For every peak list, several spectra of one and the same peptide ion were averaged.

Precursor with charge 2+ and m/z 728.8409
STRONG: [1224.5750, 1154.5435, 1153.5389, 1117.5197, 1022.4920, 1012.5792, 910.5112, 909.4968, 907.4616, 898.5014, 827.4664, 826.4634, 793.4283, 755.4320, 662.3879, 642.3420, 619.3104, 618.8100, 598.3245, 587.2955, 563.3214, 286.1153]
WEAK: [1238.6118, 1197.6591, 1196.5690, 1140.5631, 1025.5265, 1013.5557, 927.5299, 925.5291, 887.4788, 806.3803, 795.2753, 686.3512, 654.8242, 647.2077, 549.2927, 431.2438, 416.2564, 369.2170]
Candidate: MTAMDNMVFLQR (prob. 99%)
Backbone bonds with an ion: 8 of 11; Residues the ladder does not order: M1-T2, L10-R12
Assigned peaks: y3 416.2564; y4 563.3214; y5 662.3879; y6 793.4283; y7 907.4616; y8 1022.4920; y9 1153.5389; y10 1224.5750; b7 795.2753; b3-H2O 286.1153; b6-NH3 647.2077; y9 isotope 1154.5435

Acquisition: The biological material was derived from Zea mays. The data were collected using CID fragmentation.